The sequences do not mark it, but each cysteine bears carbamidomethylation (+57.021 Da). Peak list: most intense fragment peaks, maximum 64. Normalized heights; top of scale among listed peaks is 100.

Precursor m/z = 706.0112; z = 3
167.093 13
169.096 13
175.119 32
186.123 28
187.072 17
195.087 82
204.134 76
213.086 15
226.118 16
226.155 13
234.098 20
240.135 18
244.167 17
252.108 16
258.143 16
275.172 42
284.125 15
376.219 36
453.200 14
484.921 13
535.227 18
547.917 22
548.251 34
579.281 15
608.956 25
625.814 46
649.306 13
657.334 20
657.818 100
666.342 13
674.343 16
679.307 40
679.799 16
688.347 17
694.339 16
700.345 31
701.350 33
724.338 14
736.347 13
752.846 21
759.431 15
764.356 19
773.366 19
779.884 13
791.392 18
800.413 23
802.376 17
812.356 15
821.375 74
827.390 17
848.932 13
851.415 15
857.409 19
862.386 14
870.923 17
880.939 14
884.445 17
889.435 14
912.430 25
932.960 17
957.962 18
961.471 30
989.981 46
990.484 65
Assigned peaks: 204.134: y(2), 275.172: y(3), 376.219: y(4), 759.431: y(8), 791.392: y(15)^2, 848.932: y(16)^2, 884.445: y(17)^2, 932.960: y(18)^2, 961.471: y(19)^2, 989.981: y(20)^2, 195.087: b(2), 252.108: b(3), 535.227: b(6), 679.307: b(13)^2, 764.356: b(15)^2, 821.375: b(16)^2, 870.923: b(17)^2, 186.123: y(2)-H2O, 258.143: y(3)-NH3, 234.098: b(3)-H2O, 812.356: b(16)-H2O^2, 862.386: b(17)-NH3^2, 912.430: b(18)-H2O^2, 167.093: a(2), 700.345: prec-NH3^3, 169.096: int PA, 187.072: int AD, 226.118: int GPA, 284.125: int PAD, 990.484: y(20)^2 isotope
First choice: HGGPADEERHVGDLGNVTAGK 99%
Modifications: none; Molecular formula: C87H138N30O32; Error: +1.1 ppm; Backbone bonds with an ion: 12 of 20; Protein match: Superoxide dismutase [Cu-Zn] (Sod1, P08228); Location: 72-92; Organism: Mus musculus; Residues whose order the peaks leave open: E7-D13, L14-G15, G20-K21

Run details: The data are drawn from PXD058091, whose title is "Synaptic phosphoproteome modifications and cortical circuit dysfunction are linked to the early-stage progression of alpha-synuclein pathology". Sampled organism(s): Mus musculus. Sample details: strain: C57; material: sensorimotor cortex homogenate; treatment: alpha-synuclein preformed fibrils; time: 3 months post-injection; extract: phosphopeptide enrichment (PolyMAC). Enzyme: trypsin. Fragmentation was carried out by HCD, with Orbitrap Fusion Lumos as the instrument.